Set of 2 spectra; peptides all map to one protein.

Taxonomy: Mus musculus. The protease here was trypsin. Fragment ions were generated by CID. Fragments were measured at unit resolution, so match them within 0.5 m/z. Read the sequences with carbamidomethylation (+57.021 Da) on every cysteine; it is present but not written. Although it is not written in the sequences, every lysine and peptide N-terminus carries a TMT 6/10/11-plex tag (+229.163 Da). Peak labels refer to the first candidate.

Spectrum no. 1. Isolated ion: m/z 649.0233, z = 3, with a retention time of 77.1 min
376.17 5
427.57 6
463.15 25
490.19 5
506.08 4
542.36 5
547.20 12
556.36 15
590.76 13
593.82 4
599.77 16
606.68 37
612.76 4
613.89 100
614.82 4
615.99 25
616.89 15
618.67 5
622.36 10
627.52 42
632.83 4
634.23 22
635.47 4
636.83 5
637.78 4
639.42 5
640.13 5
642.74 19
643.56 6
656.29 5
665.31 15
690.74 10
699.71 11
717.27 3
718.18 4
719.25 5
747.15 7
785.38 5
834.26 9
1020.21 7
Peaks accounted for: 376.17 (y1 +K); 490.19 (y2 +N); 547.20 (y3 +G); 634.23 (y4 +S); 747.15 (y5 +L); 834.26 (y6 +S); 665.31 (y10^2); 717.27 (b5); 427.57 (b6^2 +H); 463.15 (b7^2 +A); 556.36 (b8^2 +W); 599.77 (b9^2 +S); 699.71 (b11^2 +LS); 785.38 (b13^2 +GN); 590.76 (b9-18^2); 690.74 (b11-18^2); 615.99 (b4 or y4-18)
First choice: GTLDTHAWSLSGNK
How sure: high
Alternative assignments: none

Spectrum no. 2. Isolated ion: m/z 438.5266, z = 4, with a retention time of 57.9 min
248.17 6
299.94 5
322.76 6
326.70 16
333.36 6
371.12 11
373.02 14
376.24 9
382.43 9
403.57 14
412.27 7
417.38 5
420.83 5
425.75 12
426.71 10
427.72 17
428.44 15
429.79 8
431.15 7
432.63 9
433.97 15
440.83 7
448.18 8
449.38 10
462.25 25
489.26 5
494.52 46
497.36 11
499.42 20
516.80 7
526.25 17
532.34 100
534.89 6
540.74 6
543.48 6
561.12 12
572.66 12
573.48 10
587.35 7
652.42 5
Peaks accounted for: 448.18 (y3 +WSR); 561.12 (y4 +L); 427.72 (y7^2 +PPV); 449.38 (b4^2); 652.42 (b8^2)
First choice: GKPRPPVLWSR
How sure: high
Alternative assignments: none

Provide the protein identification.
MAM domain-containing glycosylphosphatidylinositol anchor protein 1 (Mdga1, Q0PMG2).

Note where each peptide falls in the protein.
GKPRPPVLWSR (467-477), GTLDTHAWSLSGNK (859-872).

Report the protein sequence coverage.
25 of 956 residues (3%).